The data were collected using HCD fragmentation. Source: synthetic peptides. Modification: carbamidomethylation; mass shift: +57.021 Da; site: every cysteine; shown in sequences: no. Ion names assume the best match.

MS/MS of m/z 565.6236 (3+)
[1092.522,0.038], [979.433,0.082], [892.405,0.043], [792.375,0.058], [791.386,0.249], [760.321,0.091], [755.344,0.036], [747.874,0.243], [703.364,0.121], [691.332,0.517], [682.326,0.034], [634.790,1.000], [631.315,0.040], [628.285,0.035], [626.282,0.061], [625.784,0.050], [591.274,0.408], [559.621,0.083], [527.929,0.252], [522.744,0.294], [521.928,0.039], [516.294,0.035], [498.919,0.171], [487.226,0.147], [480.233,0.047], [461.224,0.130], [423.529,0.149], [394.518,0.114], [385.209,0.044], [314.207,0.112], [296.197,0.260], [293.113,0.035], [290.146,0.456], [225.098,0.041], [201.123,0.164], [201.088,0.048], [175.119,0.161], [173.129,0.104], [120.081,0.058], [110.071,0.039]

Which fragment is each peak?
175.12 [y1], 290.15 [y2], 760.32 [y8], 487.23 [y10++], 522.74 [y11++], 591.27 [y12++], 634.79 [y13++], 691.33 [y14++], 461.22 [y14+++], 747.87 [y15++], 498.92 [y15+++], 791.39 [y16++], 527.93 [y16+++], 201.12 [b2], 314.21 [b3], 703.36 [b15++], 625.78 [y13-H2O++], 626.28 [y13-NH3++], 682.33 [y14-H2O++], 296.20 [b3-H2O], 173.13 [a2], 559.62 [precursor-H2O+++], 225.10 [SH internal], 110.07 [imm H]

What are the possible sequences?
LSLLSHAGRPGSGGDDR (0.99)